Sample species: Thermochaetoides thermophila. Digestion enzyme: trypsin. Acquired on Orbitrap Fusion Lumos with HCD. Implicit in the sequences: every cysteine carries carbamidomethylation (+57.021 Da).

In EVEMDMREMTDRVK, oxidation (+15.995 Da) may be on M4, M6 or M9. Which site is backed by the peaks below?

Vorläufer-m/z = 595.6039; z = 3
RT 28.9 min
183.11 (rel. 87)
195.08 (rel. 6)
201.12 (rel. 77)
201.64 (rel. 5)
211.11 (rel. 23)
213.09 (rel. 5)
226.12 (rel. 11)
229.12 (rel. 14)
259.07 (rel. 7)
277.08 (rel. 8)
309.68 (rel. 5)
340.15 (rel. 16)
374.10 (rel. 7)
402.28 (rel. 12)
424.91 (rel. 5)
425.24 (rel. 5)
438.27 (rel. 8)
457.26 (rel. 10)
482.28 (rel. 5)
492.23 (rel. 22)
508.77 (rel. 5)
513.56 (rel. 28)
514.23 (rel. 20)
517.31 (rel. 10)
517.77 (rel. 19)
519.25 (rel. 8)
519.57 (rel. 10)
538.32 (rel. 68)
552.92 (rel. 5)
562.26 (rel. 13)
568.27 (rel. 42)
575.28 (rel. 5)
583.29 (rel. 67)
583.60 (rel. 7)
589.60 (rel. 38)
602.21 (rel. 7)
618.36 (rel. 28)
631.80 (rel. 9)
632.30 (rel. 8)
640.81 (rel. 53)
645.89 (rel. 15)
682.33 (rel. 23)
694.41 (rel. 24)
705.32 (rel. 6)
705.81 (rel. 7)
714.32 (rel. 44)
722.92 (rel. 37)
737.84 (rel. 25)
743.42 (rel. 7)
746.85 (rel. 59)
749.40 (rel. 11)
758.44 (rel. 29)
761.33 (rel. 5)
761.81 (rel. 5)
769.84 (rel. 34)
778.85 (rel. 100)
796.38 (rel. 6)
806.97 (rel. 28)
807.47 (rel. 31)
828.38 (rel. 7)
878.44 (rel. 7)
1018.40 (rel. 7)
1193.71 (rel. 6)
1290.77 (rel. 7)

The fragment evidence, y9++ at 583.29 and y10++ at 640.81, agrees with M4 but not with M6. It is M4, and not M9, that fits y8++ at 517.77, y9++ at 583.29 and y10++ at 640.81. The location is M4: EVEM(ox)DMREMTDRVK.

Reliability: very strong, 99%
Fragment annotation: a2 (201.12), y3++ (201.64), b2-H2O (211.11), b2 (229.12), EM(ox)-H2O internal (259.07), EM(ox) internal (277.08), y5++ (309.68), b3-H2O (340.15), y3 (402.28), y8-H2O++ (508.77), y4 (517.31), y8++ (517.77), y12+++ (519.57), y9++ (583.29), p-H2O+++ (589.60), b5-H2O (602.21), y5 (618.36), y10-H2O++ (631.80), y10-NH3++ (632.30), y10++ (640.81), y11-CH4SO++ (682.33), y11-H2O++ (705.32), y11-NH3++ (705.81), y11++ (714.32), y12-CH4SO++ (746.85), y6 (749.40), y12-H2O++ (769.84), y12++ (778.85), y13-CH4SO++ (796.38), y13++ (828.38), y7 (878.44), b8-H2O (1018.40)